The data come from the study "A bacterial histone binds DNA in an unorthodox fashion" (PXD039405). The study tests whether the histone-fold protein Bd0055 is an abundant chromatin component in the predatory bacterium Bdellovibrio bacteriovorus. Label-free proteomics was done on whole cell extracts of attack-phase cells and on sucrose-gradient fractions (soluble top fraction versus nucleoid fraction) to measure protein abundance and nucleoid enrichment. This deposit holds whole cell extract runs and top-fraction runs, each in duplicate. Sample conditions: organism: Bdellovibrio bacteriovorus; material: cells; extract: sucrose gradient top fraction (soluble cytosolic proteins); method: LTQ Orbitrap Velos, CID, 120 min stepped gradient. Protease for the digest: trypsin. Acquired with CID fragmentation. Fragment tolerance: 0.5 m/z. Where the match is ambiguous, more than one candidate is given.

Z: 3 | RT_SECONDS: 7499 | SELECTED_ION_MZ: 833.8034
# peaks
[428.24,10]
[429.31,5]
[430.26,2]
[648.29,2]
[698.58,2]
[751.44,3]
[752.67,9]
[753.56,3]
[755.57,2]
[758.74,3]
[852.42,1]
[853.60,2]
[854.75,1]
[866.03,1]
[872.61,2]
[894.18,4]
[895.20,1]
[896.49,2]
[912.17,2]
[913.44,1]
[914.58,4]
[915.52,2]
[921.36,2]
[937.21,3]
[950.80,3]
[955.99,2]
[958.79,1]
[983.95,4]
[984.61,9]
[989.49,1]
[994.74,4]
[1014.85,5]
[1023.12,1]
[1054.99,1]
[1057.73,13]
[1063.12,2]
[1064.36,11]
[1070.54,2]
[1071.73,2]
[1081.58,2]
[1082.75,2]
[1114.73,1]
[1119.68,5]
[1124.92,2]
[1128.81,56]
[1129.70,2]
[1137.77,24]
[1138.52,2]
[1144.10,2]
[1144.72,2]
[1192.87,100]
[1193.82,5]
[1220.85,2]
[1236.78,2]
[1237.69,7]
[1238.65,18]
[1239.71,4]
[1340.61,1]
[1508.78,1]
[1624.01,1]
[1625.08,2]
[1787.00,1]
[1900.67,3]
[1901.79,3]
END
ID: VLVSIFGRPTPVELDYIQVEKP
ID confidence: confident, 99%
Molecular formula: C117H187N27O33; Precursor error: +4.0 ppm; Intensity explained: 53%; Bond coverage: 8 of 21; Observed mass: 2498.388 Da
Peak identities:
921.36  y16++
994.74  y17++
1787.00  b16
894.18  b16++
950.80  b17++
1014.85  b18++
1064.36  b19++
1128.81  b20++
1192.87  b21++
1119.68  b20-H2O++
428.24  b8-H2O++ or b8-NH3++